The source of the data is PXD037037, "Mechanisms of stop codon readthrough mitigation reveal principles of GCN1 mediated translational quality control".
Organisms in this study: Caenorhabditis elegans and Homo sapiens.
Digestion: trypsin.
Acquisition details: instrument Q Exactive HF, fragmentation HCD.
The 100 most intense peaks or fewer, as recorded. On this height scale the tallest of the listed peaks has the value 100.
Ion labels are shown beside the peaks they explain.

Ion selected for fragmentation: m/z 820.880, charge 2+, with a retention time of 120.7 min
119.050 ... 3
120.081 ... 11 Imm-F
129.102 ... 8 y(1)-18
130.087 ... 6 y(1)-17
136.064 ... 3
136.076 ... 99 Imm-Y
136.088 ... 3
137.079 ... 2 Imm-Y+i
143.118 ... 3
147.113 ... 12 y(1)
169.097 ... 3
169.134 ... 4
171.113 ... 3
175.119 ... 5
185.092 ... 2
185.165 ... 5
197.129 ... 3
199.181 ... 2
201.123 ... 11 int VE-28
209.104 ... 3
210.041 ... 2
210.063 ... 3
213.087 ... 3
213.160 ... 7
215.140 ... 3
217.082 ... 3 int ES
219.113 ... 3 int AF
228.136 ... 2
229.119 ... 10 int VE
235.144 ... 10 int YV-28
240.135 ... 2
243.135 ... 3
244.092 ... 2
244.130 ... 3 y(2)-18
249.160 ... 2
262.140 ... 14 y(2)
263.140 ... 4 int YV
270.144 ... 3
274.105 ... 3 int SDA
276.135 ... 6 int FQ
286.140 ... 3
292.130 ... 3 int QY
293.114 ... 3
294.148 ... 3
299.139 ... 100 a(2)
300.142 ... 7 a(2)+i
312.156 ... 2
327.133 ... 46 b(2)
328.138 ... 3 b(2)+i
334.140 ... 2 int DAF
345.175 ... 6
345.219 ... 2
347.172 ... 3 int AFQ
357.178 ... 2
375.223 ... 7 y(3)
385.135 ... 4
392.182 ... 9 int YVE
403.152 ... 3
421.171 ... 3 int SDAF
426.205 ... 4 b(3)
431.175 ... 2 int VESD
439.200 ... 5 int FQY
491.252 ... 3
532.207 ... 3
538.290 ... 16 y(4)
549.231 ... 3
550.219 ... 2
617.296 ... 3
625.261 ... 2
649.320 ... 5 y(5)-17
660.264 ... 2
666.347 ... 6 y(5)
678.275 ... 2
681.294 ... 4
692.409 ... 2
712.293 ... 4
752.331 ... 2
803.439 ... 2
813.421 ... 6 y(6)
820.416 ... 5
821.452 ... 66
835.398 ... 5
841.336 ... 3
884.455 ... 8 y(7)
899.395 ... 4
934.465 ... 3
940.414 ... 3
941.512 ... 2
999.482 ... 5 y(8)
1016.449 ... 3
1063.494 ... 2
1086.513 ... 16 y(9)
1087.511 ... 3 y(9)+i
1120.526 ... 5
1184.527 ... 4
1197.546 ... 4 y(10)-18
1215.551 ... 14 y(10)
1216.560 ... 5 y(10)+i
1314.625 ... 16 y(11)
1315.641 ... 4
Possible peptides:
1. YYVESDAFQYIDK	99%
Chemical formula: C77H105N15O25; Bond coverage: 11 of 12; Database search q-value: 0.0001; Observed mass: 1639.745 Da
Apparently also in the isolation window: SSLGIDAVFAGTNDM[Oxidation]K, charge 2, m/z 821.40; its peaks: 294.15 -> y(2), 345.18 -> b(4), 681.29 -> y(6), 752.33 -> y(7), 899.40 -> y(8), 1184.53 -> y(11)